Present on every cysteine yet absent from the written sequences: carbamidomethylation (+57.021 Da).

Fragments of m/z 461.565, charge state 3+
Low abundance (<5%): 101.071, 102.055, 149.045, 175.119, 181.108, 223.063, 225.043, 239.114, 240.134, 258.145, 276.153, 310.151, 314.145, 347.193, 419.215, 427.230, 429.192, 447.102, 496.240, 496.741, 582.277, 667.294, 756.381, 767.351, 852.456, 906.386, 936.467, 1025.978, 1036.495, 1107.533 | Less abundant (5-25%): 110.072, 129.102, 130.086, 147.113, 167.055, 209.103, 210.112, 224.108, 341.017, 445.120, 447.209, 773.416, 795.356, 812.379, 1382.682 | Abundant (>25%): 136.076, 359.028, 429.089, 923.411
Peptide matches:
#1 HATHYGQQLAEK, confident
Formula: C60H91N19O19 | Intensity explained: 49% | From protein: Phosphoenolpyruvate carboxykinase (ATP), glycosomal (P13735) | Residues: 391-402 | Measured neutral mass: 1381.673 Da
Assigned peaks:
y1	147.113
y2	276.153
y3	347.193
y7	773.416
b2	209.103
b3	310.151
b4	447.209
b4(2+)	224.108
b6	667.294
b7	795.356
b8	923.411
b9	1036.495
b10	1107.533
y1-H2O	129.102
y1-NH3	130.086
y2-H2O	258.145
y7-NH3	756.381
b8-NH3	906.386
a2	181.108
a4	419.215
p	1382.682
int TH	239.114
int GQQ	314.145
int GQQL	427.230
imm(Q)	101.071
imm(E)	102.055
imm(H)	110.072
imm(Y)	136.076

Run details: Organism(s): Trypanosoma brucei. Recorded for this sample: material: cells; time: bloodstream form. Cleaved with trypsin. Instrument used: Q Exactive. Fragment m/z values are singly charged equivalents where a charge could be assigned, and as recorded otherwise.